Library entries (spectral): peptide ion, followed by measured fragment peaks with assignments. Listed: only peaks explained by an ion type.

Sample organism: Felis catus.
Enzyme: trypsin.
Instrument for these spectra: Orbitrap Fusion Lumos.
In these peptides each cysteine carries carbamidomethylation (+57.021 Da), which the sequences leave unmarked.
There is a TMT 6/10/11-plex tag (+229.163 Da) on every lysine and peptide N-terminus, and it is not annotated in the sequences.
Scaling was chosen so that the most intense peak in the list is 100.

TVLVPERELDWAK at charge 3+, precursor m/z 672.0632
230.170 96 cleaved tag
331.217 30 b1
376.275 69 y1
430.286 22 b2
447.311 34 y2
543.370 46 b3
633.392 60 y3
642.438 60 b4
691.398 100 b10 2+
748.419 26 y4
792.947 25 y11 2+
Reliability: confident, 99%

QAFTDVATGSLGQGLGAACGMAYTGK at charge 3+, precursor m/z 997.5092
120.081 6 imm. F
136.075 7 imm. Y
230.170 29 cleaved tag
242.150 7 internal LGA
243.109 10 internal GQG
299.171 8 internal LGQ
349.099 10 internal CGM
358.228 17 b1
376.277 20 y1
433.298 46 y2
534.345 44 y3
576.335 17 b3
677.382 10 b4
697.408 59 y4
768.445 44 y5
792.408 100 b5
891.476 62 b6
899.488 15 y6
956.507 38 y7
962.513 68 b7
1035.570 10 a8
1063.556 25 b8
1116.536 43 y8
1120.579 13 b9
1187.575 42 y9
1189.598 28 b10-H2O
1207.619 15 b10
1315.633 36 y11
1505.772 10 b13
Reliability: confident, 99%